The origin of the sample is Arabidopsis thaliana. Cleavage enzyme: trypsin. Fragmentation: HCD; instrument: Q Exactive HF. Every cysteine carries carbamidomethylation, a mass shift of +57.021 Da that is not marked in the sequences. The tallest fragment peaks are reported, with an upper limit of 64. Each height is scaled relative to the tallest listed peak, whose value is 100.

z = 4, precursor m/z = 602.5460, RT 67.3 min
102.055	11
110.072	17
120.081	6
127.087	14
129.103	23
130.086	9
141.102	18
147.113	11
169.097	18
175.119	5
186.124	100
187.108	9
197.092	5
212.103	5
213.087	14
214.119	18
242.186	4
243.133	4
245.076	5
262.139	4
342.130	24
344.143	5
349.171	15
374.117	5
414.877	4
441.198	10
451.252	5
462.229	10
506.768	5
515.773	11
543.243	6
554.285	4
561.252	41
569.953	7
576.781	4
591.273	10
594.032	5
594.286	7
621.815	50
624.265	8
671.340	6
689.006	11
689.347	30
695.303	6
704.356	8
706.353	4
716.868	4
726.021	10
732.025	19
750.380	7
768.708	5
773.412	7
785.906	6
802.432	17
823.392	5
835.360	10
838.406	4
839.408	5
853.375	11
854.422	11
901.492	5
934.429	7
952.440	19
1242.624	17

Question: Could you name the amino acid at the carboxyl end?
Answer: K, lysine.

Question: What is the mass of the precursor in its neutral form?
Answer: M = (m/z − 1.00728) × 4 = 2406.155 Da.

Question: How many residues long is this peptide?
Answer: The peptide is 22 residues long.

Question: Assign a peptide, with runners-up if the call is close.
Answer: NVEDELHASAVPDEVIKPDSDK (99%)

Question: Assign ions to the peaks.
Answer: immonium E at 102.055 | immonium H at 110.072 | y1-H2O at 129.103 | y1-NH3 at 130.086 | y1 at 147.113 | a2 at 186.124 | b2-NH3 at 197.092 | internal-PD at 213.087 | b2 at 214.119 | internal-IK at 242.186 | internal-EL at 243.133 | internal-ED at 245.076 | y2 at 262.139 | internal-PDE at 342.130 | internal-VED at 344.143 | y3 at 349.171 | internal-EDE at 374.117 | y11+++ at 414.877 | internal-VPDE at 441.198 | y8++ at 451.252 | y9-H2O++ at 506.768 | y9++ at 515.773 | y5-H2O at 543.243 | internal-PDEVI at 554.285 | y5 at 561.252 | y16+++ at 569.953 | y11++ at 621.815 | y12++ at 671.340 | y19+++ at 689.006 | y6 at 689.347 | y20+++ at 732.025 | y14++ at 750.380 | y15++ at 785.906 | y7 at 802.432 | y16++ at 854.422 | y8 at 901.492 | y11 at 1242.624

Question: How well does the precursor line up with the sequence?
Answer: The calculated m/z equals 602.5460; accordingly, the error equals -0.1 ppm.

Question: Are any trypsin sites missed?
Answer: The peptide contains none.